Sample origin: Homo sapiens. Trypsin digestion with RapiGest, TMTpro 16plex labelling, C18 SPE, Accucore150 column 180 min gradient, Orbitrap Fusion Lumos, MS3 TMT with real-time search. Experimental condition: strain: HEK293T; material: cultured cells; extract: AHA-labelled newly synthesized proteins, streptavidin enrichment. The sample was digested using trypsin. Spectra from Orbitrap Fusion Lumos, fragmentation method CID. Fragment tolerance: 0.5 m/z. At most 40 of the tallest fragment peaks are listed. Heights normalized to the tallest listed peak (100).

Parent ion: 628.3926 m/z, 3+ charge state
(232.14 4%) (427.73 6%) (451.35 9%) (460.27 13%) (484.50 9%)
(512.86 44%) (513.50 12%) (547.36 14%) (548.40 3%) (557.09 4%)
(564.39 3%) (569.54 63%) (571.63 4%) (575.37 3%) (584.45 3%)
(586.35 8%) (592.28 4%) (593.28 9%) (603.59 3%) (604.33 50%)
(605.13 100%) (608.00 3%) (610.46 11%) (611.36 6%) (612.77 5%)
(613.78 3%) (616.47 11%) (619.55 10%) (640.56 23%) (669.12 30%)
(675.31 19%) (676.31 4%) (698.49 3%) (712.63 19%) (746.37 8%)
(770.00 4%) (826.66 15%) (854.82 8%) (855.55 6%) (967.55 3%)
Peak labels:
- y2 +GR, 232.14
- y4 +DL, 460.27
- y5 +S, 547.36
- y6 +G, 604.33
- y7 +A, 675.31
- y8 +A, 746.37
- b6++, 484.50
- b7++ +G, 512.86
- b8++ +L, 569.54
- b9++ +A, 605.13
- b10++ +A, 640.56
- b11++ +G, 669.12
- b12++ +S, 712.63
- b13++ +D, 770.00
- y6-H2O, 586.35
- y13-H2O++, 619.55
- b3-H2O, 610.46
- b14++ or a5, 826.66
- b15++ or b5, 854.82
- y5 M+1, 548.40
- b3-H2O M+1, 611.36
- y7 M+1, 676.31
Rank 1: (+304.21)-LLPLLLGLAAGSDLGR (prob. 0.99)
PTMs: a TMTpro tag on the N-terminus | Calculated monoisotopic mass: 1882.1576 Da | Explained intensity: 83% | Cleavages seen: 9 of 15 | Protein's organism: Homo sapiens | Neutral mass: 1882.156 Da